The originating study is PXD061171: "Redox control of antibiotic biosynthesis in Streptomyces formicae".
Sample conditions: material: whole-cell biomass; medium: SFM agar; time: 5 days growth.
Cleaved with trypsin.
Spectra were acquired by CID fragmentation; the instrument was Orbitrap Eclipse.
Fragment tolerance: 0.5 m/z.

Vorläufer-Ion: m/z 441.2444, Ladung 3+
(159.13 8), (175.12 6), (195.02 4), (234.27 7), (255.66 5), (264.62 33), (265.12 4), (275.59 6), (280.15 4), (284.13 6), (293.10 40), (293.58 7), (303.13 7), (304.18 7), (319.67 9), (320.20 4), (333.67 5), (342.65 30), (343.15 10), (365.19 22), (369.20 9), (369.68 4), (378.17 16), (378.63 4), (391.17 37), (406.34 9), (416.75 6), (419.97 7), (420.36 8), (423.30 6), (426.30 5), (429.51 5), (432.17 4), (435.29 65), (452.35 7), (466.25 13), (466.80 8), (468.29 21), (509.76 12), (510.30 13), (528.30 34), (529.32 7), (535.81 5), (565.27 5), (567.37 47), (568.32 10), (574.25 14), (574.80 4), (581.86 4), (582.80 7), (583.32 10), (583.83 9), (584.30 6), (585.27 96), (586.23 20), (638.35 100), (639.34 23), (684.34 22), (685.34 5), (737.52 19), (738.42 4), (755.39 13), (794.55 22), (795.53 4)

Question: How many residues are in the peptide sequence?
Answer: It has 9 residues.

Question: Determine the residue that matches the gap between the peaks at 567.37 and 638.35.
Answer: The spacing of 70.98 matches alanine (A), whose residue mass is 71.04.

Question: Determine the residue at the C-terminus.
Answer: The residue is arginine (R).

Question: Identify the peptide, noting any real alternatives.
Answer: [+304.2071]-YVAVGHSER
ID confidence: 0.99

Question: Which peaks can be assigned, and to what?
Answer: 175.12 = y1, 304.18 = y2, 391.17 = y3, 528.30 = y4, 264.62 = y4 2+, 585.27 = y5, 293.10 = y5 2+, 684.34 = y6, 342.65 = y6 2+, 755.39 = y7, 378.17 = y7 2+, 468.29 = b1, 567.37 = b2, 638.35 = b3, 319.67 = b3 2+, 737.52 = b4, 794.55 = b5, 466.25 = b6 2+, 509.76 = b7 2+, 574.25 = b8 2+, 369.20 = b4 2+ or y7-H2O 2+, 435.29 = prec-H2O 3+, 529.32 = y4 isotope, 568.32 = b2 isotope, 586.23 = y5 isotope, 639.34 = b3 isotope, 685.34 = y6 isotope, 738.42 = b4 isotope, 795.53 = b5 isotope

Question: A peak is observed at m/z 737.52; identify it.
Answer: m/z 737.52: b4, the first 4 residues (YVAV), charge 1+.

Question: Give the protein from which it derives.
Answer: Triosephosphate isomerase (tpiA, A0A291Q5X7), residues 99 to 107.

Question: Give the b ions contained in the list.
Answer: b1, b2, b3, b4, b5, b6, b7 and b8.

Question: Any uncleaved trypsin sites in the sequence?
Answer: None were missed.